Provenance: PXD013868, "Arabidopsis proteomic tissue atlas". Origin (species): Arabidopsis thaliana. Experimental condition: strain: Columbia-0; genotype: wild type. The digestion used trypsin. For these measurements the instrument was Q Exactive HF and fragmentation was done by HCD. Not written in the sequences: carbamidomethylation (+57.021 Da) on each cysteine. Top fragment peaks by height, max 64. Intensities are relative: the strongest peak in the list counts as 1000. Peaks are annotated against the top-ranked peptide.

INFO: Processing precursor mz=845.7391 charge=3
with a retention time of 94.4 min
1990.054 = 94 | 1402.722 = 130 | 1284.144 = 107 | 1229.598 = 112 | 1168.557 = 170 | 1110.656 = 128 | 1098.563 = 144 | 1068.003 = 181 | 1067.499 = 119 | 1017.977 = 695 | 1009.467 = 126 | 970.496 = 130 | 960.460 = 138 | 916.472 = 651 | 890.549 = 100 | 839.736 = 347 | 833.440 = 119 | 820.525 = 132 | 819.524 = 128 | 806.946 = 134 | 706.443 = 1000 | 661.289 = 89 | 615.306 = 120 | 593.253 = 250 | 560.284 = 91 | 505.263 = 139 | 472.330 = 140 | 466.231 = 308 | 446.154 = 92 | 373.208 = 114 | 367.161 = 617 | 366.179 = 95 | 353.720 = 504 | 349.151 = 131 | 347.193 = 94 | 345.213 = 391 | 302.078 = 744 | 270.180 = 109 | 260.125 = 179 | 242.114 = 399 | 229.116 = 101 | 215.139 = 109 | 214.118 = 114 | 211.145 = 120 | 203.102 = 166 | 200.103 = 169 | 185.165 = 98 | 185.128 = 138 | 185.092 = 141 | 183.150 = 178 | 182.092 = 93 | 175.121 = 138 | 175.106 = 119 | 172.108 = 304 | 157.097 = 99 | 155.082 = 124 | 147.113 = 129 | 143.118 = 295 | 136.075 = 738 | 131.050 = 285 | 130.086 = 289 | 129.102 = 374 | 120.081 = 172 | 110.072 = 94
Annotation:
y1: 147.113
y3: 347.193
y5: 505.263
y8: 833.440
y9: 970.496
y10: 1098.563
y11: 1229.598
y11²⁺: 615.306
y17²⁺: 960.460
y18²⁺: 1017.977
y19²⁺: 1067.499
y21²⁺: 1168.557
b2: 200.103
y1-H2O: 129.102
y1-NH3: 130.086
y18-NH3²⁺: 1009.467
b2-H2O: 182.092
a2: 172.108
parent-H2O³⁺: 839.736
int. ATTV: 373.208
immonium H: 110.072
immonium F: 120.081
y19²⁺ 13C: 1068.003
Plausible peptides: {"QATTVDDLSFEVMQHSLQSAAEK": "99%"}
PTMs: none | Monoisotopic mass: 2534.1959 Da | Precursor error: -0.2 ppm | Explained intensity: 31% | Neutral mass: 2534.195 Da